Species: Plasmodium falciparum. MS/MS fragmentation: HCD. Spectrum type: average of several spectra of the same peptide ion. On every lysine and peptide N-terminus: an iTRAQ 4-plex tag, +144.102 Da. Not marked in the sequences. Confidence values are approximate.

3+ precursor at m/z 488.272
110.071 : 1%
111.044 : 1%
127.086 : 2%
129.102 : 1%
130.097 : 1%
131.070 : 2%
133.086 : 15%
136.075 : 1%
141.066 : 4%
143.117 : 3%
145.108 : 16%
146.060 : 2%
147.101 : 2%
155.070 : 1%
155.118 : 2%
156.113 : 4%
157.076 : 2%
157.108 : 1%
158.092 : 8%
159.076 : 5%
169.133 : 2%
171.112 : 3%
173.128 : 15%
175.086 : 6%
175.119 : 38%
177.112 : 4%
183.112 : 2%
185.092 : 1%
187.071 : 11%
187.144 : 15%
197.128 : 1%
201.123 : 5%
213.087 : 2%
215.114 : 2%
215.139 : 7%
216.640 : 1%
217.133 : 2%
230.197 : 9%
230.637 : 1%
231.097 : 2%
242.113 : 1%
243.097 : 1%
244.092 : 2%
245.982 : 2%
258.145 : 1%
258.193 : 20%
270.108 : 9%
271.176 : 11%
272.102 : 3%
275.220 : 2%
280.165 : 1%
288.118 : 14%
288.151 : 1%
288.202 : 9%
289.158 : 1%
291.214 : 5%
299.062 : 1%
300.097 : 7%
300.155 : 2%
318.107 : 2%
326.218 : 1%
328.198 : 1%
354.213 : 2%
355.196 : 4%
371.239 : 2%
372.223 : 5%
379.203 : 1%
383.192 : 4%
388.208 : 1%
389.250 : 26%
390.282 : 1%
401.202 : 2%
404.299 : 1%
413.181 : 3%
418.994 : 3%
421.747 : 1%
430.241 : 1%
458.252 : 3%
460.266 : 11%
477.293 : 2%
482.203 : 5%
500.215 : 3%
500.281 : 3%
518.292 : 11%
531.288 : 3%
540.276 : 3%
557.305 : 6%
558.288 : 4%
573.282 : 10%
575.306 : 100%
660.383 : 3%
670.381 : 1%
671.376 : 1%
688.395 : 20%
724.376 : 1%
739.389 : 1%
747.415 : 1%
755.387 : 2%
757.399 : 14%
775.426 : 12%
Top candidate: LW[+15.9949]DLSLGETIR - 0.99
Formula: C63[13C]3H107N16[15N]O20
Monoisotopic mass: 1461.7949 Da
Bond coverage: 6 of 10
Annotated peaks:
* 175.12 = y1
* 389.25 = y3
* 258.19 = b1
* 145.11 = whole tag
* 173.13 = internal LS-CO
* 187.14 = internal TI-CO
* 288.12 = internal GET
* 757.40 = b5-H2O
* 460.27 = b2
* 518.29 = y4
* 187.07 = internal GE
* 271.18 = y2-NH3
* 270.11 = internal GET-H2O
* 230.20 = a1
* 288.20 = y2
* 158.09 = y1-NH3
* 215.14 = internal TI
* 372.22 = y3-NH3
* 201.12 = internal LS
* 159.08 = internal GE-CO
* 558.29 = y5-NH3
* 500.28 = y4-H2O
* 171.11 = internal LG
* 143.12 = internal LG-CO
* 401.20 = internal LGET
* 213.09 = internal ET-H2O
* 318.11 = internal W[+15.9949]D
* 183.11 = internal LS-H2O
* 231.10 = internal ET
* 300.16 = internal LGE
* 371.24 = y3-H2O
* 258.15 = internal SLG
* 671.38 = y6-NH3
* 157.11 = y1-H2O
* 197.13 = internal TI-H2O